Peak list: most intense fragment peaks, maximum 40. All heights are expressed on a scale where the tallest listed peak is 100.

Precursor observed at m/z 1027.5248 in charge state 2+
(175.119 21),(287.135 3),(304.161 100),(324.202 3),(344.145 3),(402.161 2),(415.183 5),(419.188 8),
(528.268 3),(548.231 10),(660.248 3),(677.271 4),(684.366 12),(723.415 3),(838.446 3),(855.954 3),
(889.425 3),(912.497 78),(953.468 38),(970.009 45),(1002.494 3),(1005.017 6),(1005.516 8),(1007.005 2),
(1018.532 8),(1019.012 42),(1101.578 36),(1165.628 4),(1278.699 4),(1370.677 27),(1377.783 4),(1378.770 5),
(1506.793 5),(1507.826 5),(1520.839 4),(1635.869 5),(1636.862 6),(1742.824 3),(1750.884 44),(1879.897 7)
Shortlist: {"N[Deamidated]DIALRPGDVILVEEDER": 0.99}
Monoisotopic mass: 2053.0328 Da; Mass error: +1.1 ppm; Explained intensity: 89%; Bond coverage: 15 of 17; Protein: Polysaccharide export protein (Pden_1559, A1B2B5); Order taken from the database: P7-G8, V10-I11
Fragment matches: 175.12 = y_1 | 287.14 = y_2-NH3 | 304.16 = y_2 | 344.15 = b_3 | 402.16 = y_3-NH3 | 415.18 = b_4 | 419.19 = y_3 | 528.27 = b_5 | 548.23 = y_4 | 660.25 = y_5-NH3 | 677.27 = y_5 | 684.37 = b_6 | 838.45 = b_8 | 855.95 = y_15^2 | 889.43 = y_7 | 912.50 = y_16^2 | 953.47 = b_9 | 970.01 = y_17^2 | 1019.01 = parent-NH3^2 | 1101.58 = y_9 | 1165.63 = b_11 | 1278.70 = b_12 | 1370.68 = y_12 | 1377.78 = b_13 | 1635.87 = b_15 | 1636.86 = b_15 iso1 | 1750.88 = b_16

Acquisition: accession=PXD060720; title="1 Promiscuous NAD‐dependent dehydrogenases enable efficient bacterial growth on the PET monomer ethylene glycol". Sample source (organism): Paracoccus denitrificans SD1. The study asks which enzymes let Paracoccus denitrificans grow on the PET monomer ethylene glycol. Label-free whole-cell proteomics compared cells grown on ethylene glycol with cells grown on glyoxylate, and also profiled laboratory-evolved strains grown on ethylene glycol. Recorded for this sample: material: cells. Peptides were generated by digestion with trypsin. Setup: Orbitrap Exploris 480, HCD.